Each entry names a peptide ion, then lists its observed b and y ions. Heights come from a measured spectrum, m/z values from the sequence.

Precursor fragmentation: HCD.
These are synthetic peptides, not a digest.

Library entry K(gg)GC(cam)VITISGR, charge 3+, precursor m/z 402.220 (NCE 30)
533.304;999(y5) 559.266;480(b4) 319.172;430(y3) 432.257;300(y4) 460.197;250(b3) 175.119;190(y1)
646.388;90(y6) 672.350;80(b5) 300.167;70(b2) 232.140;60(y2) 216.632;30(y4 2+) 230.602;30(b3 2+)
773.397;30(b6) 387.202;20(b6 2+) 487.260;20(b8 2+)

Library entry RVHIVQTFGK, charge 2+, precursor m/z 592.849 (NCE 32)
204.134;999(y2) 605.388;589(b5) 351.203;559(y3) 147.113;509(y1) 733.447;380(b6) 367.227;350(b6 2+)
834.494;340(b7) 417.751;320(b7 2+) 506.320;320(b4) 981.563;310(b8) 452.250;300(y4) 1038.584;230(b9)
393.236;220(b3) 580.309;180(y5) 679.377;170(y6) 519.796;80(b9 2+) 256.177;70(b2) 303.198;70(b5 2+)
929.520;70(y8) 792.461;50(y7) 465.264;30(y8 2+) 491.285;30(b8 2+) 1028.589;30(y9)

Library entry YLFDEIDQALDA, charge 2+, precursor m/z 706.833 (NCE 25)
205.082;999(y2) 1095.499;929(b9) 1024.462;380(b8) 781.377;280(b6) 668.293;210(b5) 277.155;200(b2)
318.166;190(y3) 896.404;160(b7) 539.250;140(b4) 1208.583;130(b10)

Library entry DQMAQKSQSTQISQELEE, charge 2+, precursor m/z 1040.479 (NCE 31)
244.093;999(b2) 375.133;519(b3) 446.170;350(b4) 845.889;340(b15 2+) 1346.637;290(b12) 917.415;270(b8)
574.229;240(b5) 789.356;230(b7) 1233.553;230(b11) 277.103;200(y2) 390.187;190(y3) 617.280;180(b11 2+)
673.822;150(b12 2+) 519.230;140(y4) 1004.447;130(b9) 702.324;100(b6) 734.320;100(y6) 1433.669;100(b13)
647.288;80(y5) 1105.494;80(b10) 148.060;70(y1) 717.338;70(b13 2+) 1561.728;60(b14) 847.404;50(y7)
902.431;50(b16 2+) 1506.728;50(y13) 975.463;40(y8) 502.727;30(b9 2+) 553.251;30(b10 2+) 1690.770;30(b15)

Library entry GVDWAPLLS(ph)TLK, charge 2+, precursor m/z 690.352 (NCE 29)
851.464;999(y7) 852.461;280(b8) 922.501;280(y8) 529.241;240(b5) 272.124;180(b3) 157.097;120(b2)
426.236;100(y7 2+) 458.203;90(b4) 641.327;80(y5) 528.243;70(y4) 1108.580;70(y9) 1223.607;70(y10)
661.841;60(y11 2+) 147.113;50(y1)

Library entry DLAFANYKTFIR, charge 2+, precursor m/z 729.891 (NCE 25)
1012.557;999(y8) 941.520;879(y7) 300.155;689(b3) 580.317;539(y9 2+) 615.835;500(y10 2+) 1159.626;500(y9)
229.118;390(b2) 536.319;280(y4) 447.224;220(b4) 518.261;210(b5) 1230.663;210(y10) 175.119;170(y1)
672.377;150(y11 2+) 435.271;140(y3) 288.203;110(y2) 923.462;100(b8) 506.782;90(y8 2+) 471.264;60(y7 2+)
1284.662;60(b11) 1024.510;30(b9) 1171.578;30(b10)

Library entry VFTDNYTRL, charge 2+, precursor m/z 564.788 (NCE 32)
882.432;999(y7) 666.357;280(y5) 781.384;270(y6) 1029.500;190(y8) 247.144;180(b2) 389.251;90(y3)
552.314;80(y4) 288.203;30(y2) 348.192;10(b3) 515.254;10(y8 2+)

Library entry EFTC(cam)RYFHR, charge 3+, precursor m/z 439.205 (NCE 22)
520.248;999(y7 2+) 469.724;440(y6 2+) 389.709;150(y5 2+) 312.178;140(y2) 459.246;110(y3) 593.782;110(y8 2+)
175.119;60(y1) 622.310;30(y4) 277.118;20(b2) 571.248;20(b8 2+) 156.593;10(y2 2+) 230.127;10(y3 2+)

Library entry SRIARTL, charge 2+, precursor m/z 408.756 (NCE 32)
573.372;999(y5) 460.288;719(y4) 292.685;400(b5 2+) 132.102;270(y1) 428.262;230(b4) 343.209;200(b6 2+)
244.140;190(b2) 233.150;180(y2) 357.224;170(b3) 365.240;70(y6 2+) 389.251;70(y3) 584.363;50(b5)

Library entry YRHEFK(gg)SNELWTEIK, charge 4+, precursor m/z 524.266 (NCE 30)
676.366;999(y5) 653.302;749(b9 2+) 490.287;500(y4) 709.844;270(b10 2+) 260.197;230(y2) 588.781;150(b8 2+)
147.113;140(y1) 586.273;120(b4) 733.342;120(b5) 789.451;120(y6) 435.871;90(b9 3+) 389.239;80(y3)
488.243;70(b6 2+) 320.172;60(b2) 457.231;60(b3) 293.640;50(b4 2+) 338.687;50(y5 2+) 531.759;50(b7 2+)
473.565;40(b10 3+) 367.174;30(b5 2+) 975.480;30(b6) 229.119;20(b3 2+) 392.856;20(b8 3+)

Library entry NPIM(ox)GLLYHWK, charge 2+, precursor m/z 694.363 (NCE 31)
1063.539;999(y8) 916.504;979(y7) 325.187;959(b3) 333.192;869(y2) 212.103;779(b2) 470.251;629(y3)
637.342;539(y10 2+) 633.314;480(y4) 746.398;380(y5) 147.113;270(y1) 918.475;230(b8) 1176.623;210(y9)
528.271;200(b9 2+) 859.482;170(y6) 532.273;110(y8 2+) 642.328;90(b6) 755.412;90(b7) 588.815;80(y9 2+)
1055.534;70(b9)

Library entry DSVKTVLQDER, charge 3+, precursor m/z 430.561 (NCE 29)
304.162;999(y2) 547.247;769(y4) 419.188;519(y3) 430.230;340(b4) 630.346;340(b6) 175.119;310(y1)
660.331;220(y5) 860.447;190(y7) 203.066;110(b2) 494.775;100(y8 2+) 759.400;70(y6) 544.309;50(y9 2+)
743.430;50(b7) 587.825;40(y10 2+) 330.669;20(y5 2+) 274.127;10(y4 2+) 302.135;10(b3)

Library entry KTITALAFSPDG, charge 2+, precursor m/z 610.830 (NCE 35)
288.119;999(y3) 375.151;210(y4) 699.440;130(b7) 628.403;90(b6) 933.540;70(b9) 191.066;60(y2)
515.319;60(b5) 846.508;60(b8) 343.234;20(b3) 230.150;10(b2) 444.282;10(b4) 467.274;10(b9 2+)